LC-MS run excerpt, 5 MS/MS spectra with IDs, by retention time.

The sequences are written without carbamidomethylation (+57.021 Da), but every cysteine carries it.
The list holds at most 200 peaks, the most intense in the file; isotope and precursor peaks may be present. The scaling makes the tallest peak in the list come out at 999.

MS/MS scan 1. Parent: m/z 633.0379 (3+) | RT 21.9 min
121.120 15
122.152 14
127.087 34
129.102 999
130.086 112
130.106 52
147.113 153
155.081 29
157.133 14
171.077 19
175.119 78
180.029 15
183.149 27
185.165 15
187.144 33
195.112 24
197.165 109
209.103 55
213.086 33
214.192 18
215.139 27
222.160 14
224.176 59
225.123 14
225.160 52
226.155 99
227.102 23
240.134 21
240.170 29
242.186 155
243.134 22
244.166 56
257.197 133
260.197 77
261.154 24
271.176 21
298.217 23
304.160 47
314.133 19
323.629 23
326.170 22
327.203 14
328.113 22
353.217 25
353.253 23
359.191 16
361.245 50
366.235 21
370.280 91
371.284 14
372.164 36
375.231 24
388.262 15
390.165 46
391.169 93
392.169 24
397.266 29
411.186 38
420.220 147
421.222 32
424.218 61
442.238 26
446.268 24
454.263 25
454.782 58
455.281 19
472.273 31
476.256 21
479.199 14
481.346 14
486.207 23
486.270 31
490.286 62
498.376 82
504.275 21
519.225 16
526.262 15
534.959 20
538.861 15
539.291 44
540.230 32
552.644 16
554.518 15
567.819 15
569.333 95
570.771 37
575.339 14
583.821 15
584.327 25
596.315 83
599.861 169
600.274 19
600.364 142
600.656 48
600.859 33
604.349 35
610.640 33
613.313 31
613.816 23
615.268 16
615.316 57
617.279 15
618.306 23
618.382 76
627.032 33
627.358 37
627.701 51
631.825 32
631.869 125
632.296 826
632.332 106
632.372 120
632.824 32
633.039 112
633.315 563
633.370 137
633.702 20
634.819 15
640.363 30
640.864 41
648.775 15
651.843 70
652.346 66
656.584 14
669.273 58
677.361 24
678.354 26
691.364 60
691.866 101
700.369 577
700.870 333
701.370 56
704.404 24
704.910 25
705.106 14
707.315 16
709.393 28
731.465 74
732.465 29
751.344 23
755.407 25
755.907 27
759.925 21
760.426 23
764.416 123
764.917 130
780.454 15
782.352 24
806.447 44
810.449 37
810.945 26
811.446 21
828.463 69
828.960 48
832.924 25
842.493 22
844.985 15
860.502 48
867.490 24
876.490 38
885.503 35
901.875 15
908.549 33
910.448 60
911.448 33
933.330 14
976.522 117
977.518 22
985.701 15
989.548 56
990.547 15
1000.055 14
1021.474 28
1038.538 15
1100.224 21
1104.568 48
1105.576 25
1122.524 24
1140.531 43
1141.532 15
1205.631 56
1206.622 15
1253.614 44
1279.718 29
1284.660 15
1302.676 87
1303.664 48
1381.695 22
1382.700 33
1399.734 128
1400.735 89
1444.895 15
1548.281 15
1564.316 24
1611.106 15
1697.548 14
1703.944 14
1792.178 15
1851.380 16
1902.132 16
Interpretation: KLKKPPTDEELKETIK (prob. 0.99)
Formula: C85H149N21O27 | Calculated mass: 1896.0932 Da | Intensity explained: 53% | Residues whose order the peaks leave open: K1-L2
Assigned peaks: 129.102 -> y1-H2O, 700.369 -> y12++, 700.870 -> y12++ isotope, 242.186 -> b2, 147.113 -> y1, 633.370 -> p+++ isotope, 257.197 -> int(KK), 764.917 -> y13++ isotope, 1399.734 -> y12, 764.416 -> y13++, 130.086 -> y1-NH3, 633.039 -> p+++, 691.866 -> y12-H2O++ isotope, 226.155 -> int(KP), 370.280 -> b3, 1400.735 -> y12 isotope, 1302.676 -> y11, 498.376 -> b4, 260.197 -> y2, 618.382 -> y5, 731.465 -> y6, 651.843 -> y11++, 828.463 -> y14++, 652.346 -> y11++ isotope, 490.286 -> y4, 691.364 -> y12-H2O++, 224.176 -> b2-H2O, 454.782 -> b8++, 669.273 -> int(PPTDEE), 701.370 -> y12++ 2nd isotope, 989.548 -> y8, 1205.631 -> y10, 130.106 -> y1-H2O isotope, 225.160 -> b2-NH3, 361.245 -> y3, 860.502 -> y7, 828.960 -> y14++ isotope, 1104.568 -> y9, 640.864 -> b11++ isotope, 411.186 -> int(PPTD), 876.490 -> y15-NH3++, 810.449 -> b14-H2O++, 627.358 -> p-NH3+++, 1382.700 -> y12-NH3, 908.549 -> b8, 627.032 -> p-H2O+++, 187.144 -> int(TI-CO), 540.230 -> int(PPTDE), 472.273 -> y4-H2O, 486.270 -> y8-H2O++, 640.363 -> b11++, 397.266 -> b7++, 732.465 -> y6 isotope, 1279.718 -> b11, 215.139 -> int(TI), 755.907 -> y13-NH3++, 810.945 -> b14-H2O++ isotope, 704.910 -> b12++ isotope, 1105.576 -> y9 isotope, 755.407 -> y13-H2O++, 195.112 -> int(PP), 446.268 -> b8-NH3++, 867.490 -> b15-NH3++, 704.404 -> b12++, 760.426 -> b13-NH3++, 353.253 -> b3-NH3, 298.217 -> b5++, 243.134 -> int(EL), 842.493 -> y7-H2O, 366.235 -> y6++, 759.925 -> b13-H2O++, 811.446 -> b14-H2O++ 2nd isotope, 633.702 -> p+++ 2nd isotope, 455.281 -> b8++ isotope, 314.133 -> int(PTD), 214.192 -> a2, 359.191 -> int(KET), 552.644 -> y14+++, 388.262 -> b7-H2O++, 583.821 -> b10++, 1284.660 -> y11-H2O, 990.547 -> y8 isotope, 225.123 -> int(EL-H2O), 371.284 -> b3 isotope, 481.346 -> b4-NH3

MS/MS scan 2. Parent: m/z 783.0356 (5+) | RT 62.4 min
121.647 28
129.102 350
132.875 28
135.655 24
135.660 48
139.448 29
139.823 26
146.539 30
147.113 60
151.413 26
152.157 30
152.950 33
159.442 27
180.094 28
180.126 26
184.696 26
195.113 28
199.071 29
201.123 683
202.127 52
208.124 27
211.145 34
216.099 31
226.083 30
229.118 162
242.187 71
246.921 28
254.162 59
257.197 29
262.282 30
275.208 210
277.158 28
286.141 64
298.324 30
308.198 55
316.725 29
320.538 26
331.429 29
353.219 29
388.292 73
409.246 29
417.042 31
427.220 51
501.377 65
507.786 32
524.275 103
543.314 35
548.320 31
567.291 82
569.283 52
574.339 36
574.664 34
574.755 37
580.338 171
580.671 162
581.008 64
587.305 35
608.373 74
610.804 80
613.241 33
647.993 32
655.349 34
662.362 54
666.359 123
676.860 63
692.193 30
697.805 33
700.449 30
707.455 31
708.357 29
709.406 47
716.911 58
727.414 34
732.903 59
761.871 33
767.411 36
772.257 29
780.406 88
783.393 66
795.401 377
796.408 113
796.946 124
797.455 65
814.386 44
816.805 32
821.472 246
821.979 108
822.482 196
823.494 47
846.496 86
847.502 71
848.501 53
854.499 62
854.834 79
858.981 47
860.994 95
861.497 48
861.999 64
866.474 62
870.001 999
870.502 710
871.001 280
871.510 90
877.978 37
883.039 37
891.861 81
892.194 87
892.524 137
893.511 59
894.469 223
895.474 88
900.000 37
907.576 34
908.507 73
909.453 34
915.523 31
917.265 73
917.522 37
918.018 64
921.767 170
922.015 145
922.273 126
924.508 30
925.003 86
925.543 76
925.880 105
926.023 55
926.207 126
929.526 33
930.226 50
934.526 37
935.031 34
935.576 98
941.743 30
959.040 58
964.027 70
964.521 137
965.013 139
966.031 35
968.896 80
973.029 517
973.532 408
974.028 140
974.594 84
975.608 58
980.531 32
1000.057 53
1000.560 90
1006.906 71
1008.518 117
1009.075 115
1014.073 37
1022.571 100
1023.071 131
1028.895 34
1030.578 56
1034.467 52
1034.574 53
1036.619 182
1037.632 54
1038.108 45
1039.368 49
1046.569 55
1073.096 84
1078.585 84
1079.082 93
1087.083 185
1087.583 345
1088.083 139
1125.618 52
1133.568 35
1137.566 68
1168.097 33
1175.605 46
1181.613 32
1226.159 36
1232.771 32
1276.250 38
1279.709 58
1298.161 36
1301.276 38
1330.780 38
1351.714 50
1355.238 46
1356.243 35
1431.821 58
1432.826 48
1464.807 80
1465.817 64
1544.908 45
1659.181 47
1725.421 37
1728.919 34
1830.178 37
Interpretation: DLPRPSEVNETILRPLNVEPPLTDLQKSEELIKK (prob. 0.99)
Formula: C173H292N46O56 | Calculated mass: 3910.1415 Da | Intensity explained: 64% | Residues whose order the peaks leave open: D1-L2, P3-S6, R14-N17, L25-Q26, S28-E30
Assigned peaks: 870.001 -> y15++, 870.502 -> y15++ isotope, 201.123 -> a2, 973.029 -> b17++, 973.532 -> b17++ isotope, 795.401 -> b7, 129.102 -> y1-H2O, 1087.583 -> b19++ isotope, 871.001 -> y15++ 2nd isotope, 821.472 -> y14++, 894.469 -> b8, 275.208 -> y2, 822.482 -> y14++ 2nd isotope, 1087.083 -> b19++, 580.338 -> y15+++, 229.118 -> b2, 580.671 -> y15+++ isotope, 974.028 -> b17++ 2nd isotope, 1088.083 -> b19++ 2nd isotope, 892.524 -> y23+++ 2nd isotope, 964.521 -> b17-NH3++, 1023.071 -> b18++ isotope, 926.207 -> y24+++ 2nd isotope, 666.359 -> b6, 1008.518 -> b9, 796.408 -> b7 isotope, 821.979 -> y14++ isotope, 925.880 -> y24+++ isotope, 524.275 -> int(PPLTD), 1022.571 -> b18++, 860.994 -> y15-H2O++, 1079.082 -> b19-NH3++ isotope, 871.510 -> y15++ 3rd isotope, 895.474 -> b8 isotope, 892.194 -> y23+++ isotope, 846.496 -> y7, 974.594 -> y8, 1078.585 -> b19-NH3++, 567.291 -> int(PRPSE), 891.861 -> y23+++, 610.804 -> b11-H2O++, 925.543 -> y24+++, 608.373 -> y10++, 388.292 -> y3, 847.502 -> y7 isotope, 242.187 -> int(IK), 964.027 -> b17-H2O++, 1137.566 -> b10, 501.377 -> y4, 861.999 -> y15-H2O++ 2nd isotope, 581.008 -> y15+++ 2nd isotope, 866.474 -> a8, 147.113 -> y1, 254.162 -> int(PR), 732.903 -> b13++, 1431.821 -> y12, 926.023 -> y16-NH3++, 308.198 -> int(PPL), 848.501 -> y7 2nd isotope, 202.127 -> a2 isotope, 569.283 -> b10++, 427.220 -> int(PLTD), 1351.714 -> b12, 861.497 -> y15-H2O++ isotope, 1432.826 -> y12 isotope, 1544.908 -> y13, 1330.780 -> y11, 934.526 -> y16++, 767.411 -> a7, 543.314 -> y9-NH3++, 211.145 -> int(LP), 935.031 -> y16++ isotope, 257.197 -> y2-H2O, 409.246 -> int(PPLT), 195.113 -> int(PP)

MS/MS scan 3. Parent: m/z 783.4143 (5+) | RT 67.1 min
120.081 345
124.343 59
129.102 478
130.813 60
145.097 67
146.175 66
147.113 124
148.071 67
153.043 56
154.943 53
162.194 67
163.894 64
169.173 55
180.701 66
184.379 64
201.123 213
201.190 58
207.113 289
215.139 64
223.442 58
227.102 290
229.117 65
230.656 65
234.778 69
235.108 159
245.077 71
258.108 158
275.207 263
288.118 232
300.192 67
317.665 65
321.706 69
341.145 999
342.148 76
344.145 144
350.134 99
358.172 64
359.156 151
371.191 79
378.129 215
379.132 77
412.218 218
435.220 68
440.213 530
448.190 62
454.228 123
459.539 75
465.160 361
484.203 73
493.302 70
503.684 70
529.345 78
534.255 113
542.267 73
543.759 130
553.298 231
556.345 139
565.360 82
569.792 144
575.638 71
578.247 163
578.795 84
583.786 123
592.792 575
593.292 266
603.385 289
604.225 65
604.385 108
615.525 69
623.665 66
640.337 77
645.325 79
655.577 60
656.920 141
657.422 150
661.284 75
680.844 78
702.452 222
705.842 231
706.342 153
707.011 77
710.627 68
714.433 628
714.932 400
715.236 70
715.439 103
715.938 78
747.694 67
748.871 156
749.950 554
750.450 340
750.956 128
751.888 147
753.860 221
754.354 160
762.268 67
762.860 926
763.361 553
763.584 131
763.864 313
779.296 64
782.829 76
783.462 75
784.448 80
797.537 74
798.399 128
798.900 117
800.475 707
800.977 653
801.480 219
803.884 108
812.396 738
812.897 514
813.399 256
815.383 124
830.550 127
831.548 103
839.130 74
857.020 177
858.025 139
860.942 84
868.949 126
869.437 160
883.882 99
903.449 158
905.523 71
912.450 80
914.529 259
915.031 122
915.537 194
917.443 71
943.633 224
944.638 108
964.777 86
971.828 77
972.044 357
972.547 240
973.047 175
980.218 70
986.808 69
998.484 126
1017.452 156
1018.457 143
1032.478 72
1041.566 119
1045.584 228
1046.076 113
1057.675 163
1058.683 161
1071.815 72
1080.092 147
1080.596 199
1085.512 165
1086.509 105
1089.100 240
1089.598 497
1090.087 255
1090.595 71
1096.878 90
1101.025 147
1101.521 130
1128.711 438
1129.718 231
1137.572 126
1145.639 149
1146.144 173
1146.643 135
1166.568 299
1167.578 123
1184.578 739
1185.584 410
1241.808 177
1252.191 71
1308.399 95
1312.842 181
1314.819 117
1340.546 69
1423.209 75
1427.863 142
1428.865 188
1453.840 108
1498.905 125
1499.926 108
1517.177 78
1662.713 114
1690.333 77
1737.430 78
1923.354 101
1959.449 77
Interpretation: KKEPVGDDESVPENVLSFDDLTADALANLKVSQIKK (prob. 0.99)
Formula: C171H282N44O60 | Calculated mass: 3912.0368 Da | Intensity explained: 76% | Residues whose order the peaks leave open: E3-D8, P12-E13, S32-I34
Assigned peaks: 341.145 -> int(PEN), 762.860 -> b14++, 1184.578 -> b11, 812.396 -> b15++, 800.475 -> y15++, 800.977 -> y15++ isotope, 714.433 -> y13++, 592.792 -> b11++, 749.950 -> y14++, 763.361 -> b14++ isotope, 440.213 -> int(VPEN), 812.897 -> b15++ isotope, 1089.598 -> y20++ isotope, 129.102 -> b2++, 1128.711 -> y10, 1185.584 -> b11 isotope, 714.932 -> y13++ isotope, 465.160 -> int(SFDD), 972.044 -> y18++, 120.081 -> Imm-F, 750.450 -> y14++ isotope, 763.864 -> b14++ 2nd isotope, 1166.568 -> b11-H2O, 227.102 -> int(EP), 207.113 -> int(SF-CO), 603.385 -> y5, 593.292 -> b11++ isotope, 275.207 -> y2, 914.529 -> y17++, 813.399 -> b15++ 2nd isotope, 972.547 -> y18++ isotope, 1089.100 -> y20++, 288.118 -> int(TAD), 705.842 -> b13++, 553.298 -> int(PENVL), 1129.718 -> y10 isotope, 1045.584 -> y19++, 943.633 -> y8, 702.452 -> y6, 753.860 -> b14-H2O++, 801.480 -> y15++ 2nd isotope, 378.129 -> int(FDD), 201.123 -> int(LS), 1080.596 -> y20-H2O++ isotope, 915.537 -> y17++ 2nd isotope, 1428.865 -> y13 isotope, 1312.842 -> y12, 857.020 -> y16++, 1241.808 -> y11, 973.047 -> y18++ 2nd isotope, 1146.144 -> y21++ isotope, 1085.512 -> b10, 1057.675 -> y9, 1058.683 -> y9 isotope, 869.437 -> b8, 235.108 -> int(SF), 258.108 -> int(ADA), 903.449 -> b17-H2O++, 706.342 -> b13++ isotope, 359.156 -> int(TADA), 657.422 -> y12++ isotope, 1145.639 -> y21++, 1101.025 -> b20++, 1080.092 -> y20-H2O++, 344.145 -> int(DDL), 1427.863 -> y13, 656.920 -> y12++, 556.345 -> y10-NH3++, 1146.643 -> y21++ 2nd isotope, 1101.521 -> b20++ isotope, 750.956 -> y14++ 2nd isotope, 830.550 -> y7, 868.949 -> b16++, 998.484 -> b9, 1498.905 -> y14, 147.113 -> y1, 583.786 -> b11-H2O++, 1167.578 -> b11-H2O isotope, 915.031 -> y17++ isotope, 534.255 -> b10-H2O++, 1046.076 -> y19++ isotope, 944.638 -> y8 isotope, 604.385 -> y5 isotope, 803.884 -> b15-NH3++, 1086.509 -> b10 isotope, 831.548 -> y7 isotope, 715.439 -> y13++ 2nd isotope, 350.134 -> int(SFD), 912.450 -> b17++, 371.191 -> int(ADAL), 715.938 -> y13++ 3rd isotope, 529.345 -> y9++, 1690.333 -> b32-H2O++, 379.132 -> int(FDD) isotope, 342.148 -> int(PEN) isotope, 484.203 -> int(PVGDD), 245.077 -> int(DE), 1252.191 -> y23++, 905.523 -> y17-H2O++, 435.220 -> b8++, 300.192 -> int(VLS), 229.117 -> int(DL), 215.139 -> int(LT)

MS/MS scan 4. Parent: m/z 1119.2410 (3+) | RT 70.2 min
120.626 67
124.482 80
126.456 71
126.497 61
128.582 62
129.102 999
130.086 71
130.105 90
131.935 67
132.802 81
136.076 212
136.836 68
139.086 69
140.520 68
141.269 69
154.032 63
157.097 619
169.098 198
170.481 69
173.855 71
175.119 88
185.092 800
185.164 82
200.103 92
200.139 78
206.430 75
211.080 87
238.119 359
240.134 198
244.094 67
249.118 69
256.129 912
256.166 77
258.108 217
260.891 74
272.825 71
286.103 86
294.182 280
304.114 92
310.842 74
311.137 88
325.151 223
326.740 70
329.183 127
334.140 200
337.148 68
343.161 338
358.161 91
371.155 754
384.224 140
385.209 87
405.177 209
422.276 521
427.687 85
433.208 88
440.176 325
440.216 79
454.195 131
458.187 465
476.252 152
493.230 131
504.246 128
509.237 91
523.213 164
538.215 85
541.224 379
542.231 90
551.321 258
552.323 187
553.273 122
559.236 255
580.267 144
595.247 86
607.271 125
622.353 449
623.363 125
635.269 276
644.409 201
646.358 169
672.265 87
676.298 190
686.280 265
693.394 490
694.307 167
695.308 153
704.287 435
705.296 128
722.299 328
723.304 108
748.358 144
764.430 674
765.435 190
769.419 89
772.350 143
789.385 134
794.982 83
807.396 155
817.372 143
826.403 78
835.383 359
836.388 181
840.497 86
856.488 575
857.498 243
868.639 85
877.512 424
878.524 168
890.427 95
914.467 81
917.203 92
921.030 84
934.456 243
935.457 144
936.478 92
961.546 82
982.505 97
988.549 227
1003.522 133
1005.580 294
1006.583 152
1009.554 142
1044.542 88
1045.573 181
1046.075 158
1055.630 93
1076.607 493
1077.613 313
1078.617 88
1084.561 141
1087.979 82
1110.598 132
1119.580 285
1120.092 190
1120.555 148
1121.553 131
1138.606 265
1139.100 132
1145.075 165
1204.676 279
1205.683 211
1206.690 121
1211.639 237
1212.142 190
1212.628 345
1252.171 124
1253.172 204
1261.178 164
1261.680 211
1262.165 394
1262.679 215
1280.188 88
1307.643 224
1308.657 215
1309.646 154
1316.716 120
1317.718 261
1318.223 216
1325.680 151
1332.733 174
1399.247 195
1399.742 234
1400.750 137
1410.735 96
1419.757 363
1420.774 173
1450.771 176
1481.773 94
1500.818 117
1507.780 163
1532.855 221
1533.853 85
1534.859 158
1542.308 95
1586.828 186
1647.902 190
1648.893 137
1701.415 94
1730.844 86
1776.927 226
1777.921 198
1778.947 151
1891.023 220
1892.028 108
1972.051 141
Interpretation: SPASDTYIVFGEAKIEDLSQQAQLAAAEKFK (prob. 0.99)
Formula: C150H235N37O50 | Calculated mass: 3354.6984 Da | Intensity explained: 61% | Residues whose order the peaks leave open: S1-P2, F10-A13, K14-I15, F30-K31
Assigned peaks: 129.102 -> y1-H2O, 256.129 -> b3, 185.092 -> b2, 371.155 -> int(PASD), 764.430 -> y7, 157.097 -> a2, 422.276 -> y3, 1076.607 -> y10, 693.394 -> y6, 458.187 -> b5, 622.353 -> y5, 704.287 -> b7-H2O, 877.512 -> y8, 541.224 -> b6-H2O, 1419.757 -> y13, 238.119 -> b3-H2O, 835.383 -> b8, 343.161 -> b4, 722.299 -> b7, 440.176 -> b5-H2O, 1077.613 -> y10 isotope, 1005.580 -> y9, 294.182 -> y2, 1204.676 -> y11, 635.269 -> int(PASDTY), 1317.718 -> y24++, 551.321 -> y4, 559.236 -> b6, 934.456 -> b9, 1211.639 -> y22++, 1399.742 -> y25++ isotope, 988.549 -> y9-NH3, 1776.927 -> y16, 325.151 -> b4-H2O, 1532.855 -> y14, 258.108 -> int(GEA), 1318.223 -> y24++ isotope, 136.076 -> Imm-Y, 1261.680 -> y23++ isotope, 1205.683 -> y11 isotope, 405.177 -> int(FGEA), 334.140 -> int(FGE), 169.098 -> int(PA), 1777.921 -> y16 isotope, 1399.247 -> y25++, 1212.142 -> y22++ isotope, 1647.902 -> y15, 765.435 -> y7 isotope, 552.323 -> y4 isotope, 836.388 -> b8 isotope, 1332.733 -> y12, 694.307 -> a7, 1261.178 -> y23++, 1534.859 -> y14 2nd isotope, 695.308 -> a7 isotope, 1006.583 -> y9 isotope, 476.252 -> int(AEKF), 935.457 -> b9 isotope, 817.372 -> b8-H2O, 1009.554 -> y18++, 384.224 -> int(AQLA), 1648.893 -> y15 isotope, 493.230 -> int(DTYI), 705.296 -> b7-H2O isotope, 329.183 -> int(EAK), 1252.171 -> y23-H2O++, 1206.690 -> y11 2nd isotope, 723.304 -> b7 isotope, 1542.308 -> y28-NH3++, 304.114 -> int(SDT), 936.478 -> y17-H2O++, 200.103 -> int(QA), 358.161 -> int(IED), 542.231 -> b6-H2O isotope, 130.105 -> y1-H2O isotope, 433.208 -> int(VFGE), 1078.617 -> y10 2nd isotope, 286.103 -> int(SDT-H2O), 1533.853 -> y14 isotope, 200.139 -> int(AK), 256.166 -> int(LAA), 130.086 -> y1-NH3

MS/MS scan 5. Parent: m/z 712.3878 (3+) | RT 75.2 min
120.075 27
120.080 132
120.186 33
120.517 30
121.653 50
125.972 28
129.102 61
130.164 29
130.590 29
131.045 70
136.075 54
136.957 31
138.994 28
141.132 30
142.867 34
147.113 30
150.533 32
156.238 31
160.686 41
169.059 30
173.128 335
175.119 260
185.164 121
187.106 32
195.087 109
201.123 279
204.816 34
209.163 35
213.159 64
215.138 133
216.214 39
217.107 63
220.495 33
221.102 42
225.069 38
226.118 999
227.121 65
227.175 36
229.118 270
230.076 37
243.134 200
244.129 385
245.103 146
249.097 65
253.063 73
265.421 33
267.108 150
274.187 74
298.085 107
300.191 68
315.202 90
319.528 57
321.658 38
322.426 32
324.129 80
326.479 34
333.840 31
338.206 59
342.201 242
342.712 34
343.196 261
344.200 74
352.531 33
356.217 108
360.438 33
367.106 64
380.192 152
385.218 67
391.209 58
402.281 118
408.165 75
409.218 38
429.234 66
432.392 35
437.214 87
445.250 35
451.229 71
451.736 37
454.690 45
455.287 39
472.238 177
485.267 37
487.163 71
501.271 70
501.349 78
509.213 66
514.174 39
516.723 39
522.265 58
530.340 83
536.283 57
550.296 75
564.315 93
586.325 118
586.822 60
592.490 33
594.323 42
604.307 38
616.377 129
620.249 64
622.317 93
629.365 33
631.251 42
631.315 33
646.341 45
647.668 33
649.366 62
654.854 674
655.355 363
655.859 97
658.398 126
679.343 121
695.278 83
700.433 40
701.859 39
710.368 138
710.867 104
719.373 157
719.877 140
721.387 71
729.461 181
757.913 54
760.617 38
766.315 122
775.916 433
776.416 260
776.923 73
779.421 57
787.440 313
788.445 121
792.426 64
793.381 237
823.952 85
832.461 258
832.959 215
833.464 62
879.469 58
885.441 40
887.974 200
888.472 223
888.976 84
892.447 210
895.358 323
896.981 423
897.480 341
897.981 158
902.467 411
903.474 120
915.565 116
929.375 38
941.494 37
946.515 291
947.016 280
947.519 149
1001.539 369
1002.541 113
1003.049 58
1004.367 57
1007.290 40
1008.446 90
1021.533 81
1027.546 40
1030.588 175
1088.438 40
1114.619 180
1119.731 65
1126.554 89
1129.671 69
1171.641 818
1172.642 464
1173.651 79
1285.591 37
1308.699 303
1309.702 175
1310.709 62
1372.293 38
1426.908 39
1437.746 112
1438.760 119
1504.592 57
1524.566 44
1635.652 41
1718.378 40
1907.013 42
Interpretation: [Carbamyl]-SLVEIIEHGLVDEQQKVR (prob. 0.99)
Formula: C92H155N27O31 | Calculated mass: 2134.1382 Da | Intensity explained: 68% | Residues whose order the peaks leave open: none
Assigned peaks: 226.118 -> b2-H2O, 1171.641 -> y10, 654.854 -> y11++, 1172.642 -> y10 isotope, 775.916 -> y13++, 896.981 -> y15++, 902.467 -> y7, 244.129 -> b2, 1001.539 -> y8, 655.355 -> y11++ isotope, 897.480 -> y15++ isotope, 787.440 -> y6, 1308.699 -> y11, 946.515 -> y16++, 947.016 -> y16++ isotope, 201.123 -> int(VE-CO), 229.118 -> int(VE), 343.196 -> b3, 175.119 -> y1, 776.416 -> y13++ isotope, 832.461 -> y14++, 342.201 -> int(LVE), 888.472 -> y15-H2O++ isotope, 832.959 -> y14++ isotope, 887.974 -> y15-H2O++, 243.134 -> int(EI), 1114.619 -> y9, 472.238 -> b4, 1309.702 -> y11 isotope, 897.981 -> y15++ 2nd isotope, 719.373 -> y12++, 380.192 -> int(IEH), 267.108 -> int(EH), 947.519 -> y16++ 2nd isotope, 719.877 -> y12++ isotope, 710.368 -> y12-H2O++, 215.138 -> int(EI-CO), 658.398 -> y5, 788.445 -> y6 isotope, 185.164 -> int(LV-CO), 903.474 -> y7 isotope, 1438.760 -> y12 isotope, 586.325 -> y10++, 402.281 -> y3, 1002.541 -> y8 isotope, 1437.746 -> y12, 195.087 -> int(HG), 356.217 -> int(EII), 710.867 -> y12-H2O++ isotope, 655.859 -> y11++ 2nd isotope, 315.202 -> a3, 437.214 -> int(IEHG), 823.952 -> y14-NH3++, 888.976 -> y15-H2O++ 2nd isotope, 530.340 -> y4, 1021.533 -> b9, 324.129 -> int(EHG), 1173.651 -> y10 2nd isotope, 344.200 -> b3 isotope, 274.187 -> y2, 776.923 -> y13++ 2nd isotope, 501.271 -> y8++, 131.045 -> b1, 385.218 -> y6-H2O++, 227.121 -> b2-H2O isotope, 249.097 -> int(EH-H2O), 213.159 -> int(LV), 833.464 -> y14++ 2nd isotope, 1310.709 -> y11 2nd isotope, 586.822 -> y10++ isotope, 338.206 -> int(EII-H2O), 646.341 -> y11-NH3++, 885.441 -> y7-NH3, 455.287 -> int(LVEI), 451.736 -> y7++, 227.175 -> int(II)

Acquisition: Organism(s): Homo sapiens. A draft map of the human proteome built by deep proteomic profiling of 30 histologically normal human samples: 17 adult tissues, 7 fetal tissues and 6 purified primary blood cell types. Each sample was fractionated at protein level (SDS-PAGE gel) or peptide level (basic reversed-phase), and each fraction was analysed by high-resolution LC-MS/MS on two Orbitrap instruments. Protease for the digest: trypsin. The spectra were recorded with HCD fragmentation.